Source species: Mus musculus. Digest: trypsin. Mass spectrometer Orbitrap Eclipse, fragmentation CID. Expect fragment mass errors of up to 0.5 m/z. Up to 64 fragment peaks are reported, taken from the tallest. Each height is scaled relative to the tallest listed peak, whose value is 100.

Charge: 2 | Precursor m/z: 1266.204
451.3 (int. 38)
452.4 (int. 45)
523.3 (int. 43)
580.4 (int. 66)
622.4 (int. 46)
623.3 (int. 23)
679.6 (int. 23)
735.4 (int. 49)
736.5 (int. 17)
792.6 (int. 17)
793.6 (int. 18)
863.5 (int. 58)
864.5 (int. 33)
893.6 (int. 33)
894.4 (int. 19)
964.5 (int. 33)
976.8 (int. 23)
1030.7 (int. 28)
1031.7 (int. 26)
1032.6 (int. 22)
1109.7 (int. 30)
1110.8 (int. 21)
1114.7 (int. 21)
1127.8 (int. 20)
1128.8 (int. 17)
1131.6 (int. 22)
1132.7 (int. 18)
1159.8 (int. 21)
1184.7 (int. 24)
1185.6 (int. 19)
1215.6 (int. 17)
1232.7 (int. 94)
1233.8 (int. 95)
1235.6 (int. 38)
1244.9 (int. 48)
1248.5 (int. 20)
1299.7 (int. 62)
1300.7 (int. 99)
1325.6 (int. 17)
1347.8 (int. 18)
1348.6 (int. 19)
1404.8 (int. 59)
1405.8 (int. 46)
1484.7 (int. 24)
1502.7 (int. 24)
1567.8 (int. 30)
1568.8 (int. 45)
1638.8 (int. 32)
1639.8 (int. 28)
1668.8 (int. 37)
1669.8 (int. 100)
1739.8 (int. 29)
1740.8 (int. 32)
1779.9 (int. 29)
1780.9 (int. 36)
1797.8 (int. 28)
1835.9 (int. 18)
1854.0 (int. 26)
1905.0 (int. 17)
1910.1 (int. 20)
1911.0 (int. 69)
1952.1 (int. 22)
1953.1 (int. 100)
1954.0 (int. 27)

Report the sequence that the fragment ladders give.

For precursor m/z 1266.204 and charge 2+: neutral mass 2530.393 Da.

y ladder, read from the C-terminal end, beginning with water plus a proton (19.018):
y1 451.3: +432.3 = K(+304.21)
y2 580.4: +129.1 = E
y3 679.6: +99.2 = V
y4 792.6: +113.0 = L/I
y5 893.6: +101.0 = T
y6 1030.7: +137.1 = H
y7 1131.6: +100.9 = T
y8 1232.7: +101.1 = T
y9 1347.8: +115.1 = D
y10 1404.8: +57.0 = G
y11 1567.8: +163.0 = Y
y12 1668.8: +101.0 = T
y14 1910.1: +241.3 = a gap (could be L/I + Q, in either order)
Beyond the last y ion, up to the whole peptide (MH+): 621.3 = a gap (could be M + W, after taking off the terminal +304.21, in either order)

The b series is read from the N-terminus and starts from a proton (1.007):
b1 452.4: +451.4 = F with the terminal +304.21
b2 523.3: +70.9 = A
b3 622.4: +99.1 = V
b4 735.4: +113.0 = L/I
b5 863.5: +128.1 = Q
b6 964.5: +101.0 = T
b7 1127.8: +163.3 = Y
b8 1184.7: +56.9 = G
b9 1299.7: +115.0 = D
b ion 1638.8: +339.1 = an unresolved gap
b ion 1739.8: +101.0 = T
b ion 1952.1: +212.3 = a gap (could be D + P, or L/I + V, in either order)
MH+ less water exceeds the last b ion by 561.3, corresponding to a gap (could be E + K(+304.21), in either order)

The peptide that matches is (tmtpro)-FAVLQTYGDTTHTLVEK(tmtpro), with a calculated mass of 2530.393 Da. Telling L from I takes more than these masses.

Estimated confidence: 99%
Annotated peaks: 451.3 = y1 | 580.4 = y2 | 679.6 = y3 | 792.6 = y4 | 893.6 = y5 | 1030.7 = y6 | 1131.6 = y7 | 1232.7 = y8 | 1347.8 = y9 | 1404.8 = y10 | 1567.8 = y11 | 1668.8 = y12 | 1910.1 = y14 | 452.4 = b1 | 523.3 = b2 | 622.4 = b3 | 735.4 = b4 | 863.5 = b5 | 964.5 = b6 | 1127.8 = b7 | 1184.7 = b8 | 1299.7 = b9 | 1638.8 = b12 | 1739.8 = b13 | 1952.1 = b15 | 976.8 = b15 2+ | 1114.7 = y7-NH3 | 1215.6 = y8-NH3 | 1779.9 = y13-NH3 | 1109.7 = b7-H2O | 1484.7 = b11-NH3 | 1835.9 = b14-NH3 | 623.3 = b3 iso1 | 736.5 = b4 iso1 | 864.5 = b5 iso1 | 894.4 = y5 iso1 | 1110.8 = b7-H2O iso1 | 1128.8 = b7 iso1 | 1132.7 = y7 iso1 | 1185.6 = b8 iso1 | 1348.6 = y9 iso1 | 1405.8 = y10 iso1 | 1639.8 = b12 iso1 | 1740.8 = b13 iso1 | 1780.9 = y13-NH3 iso1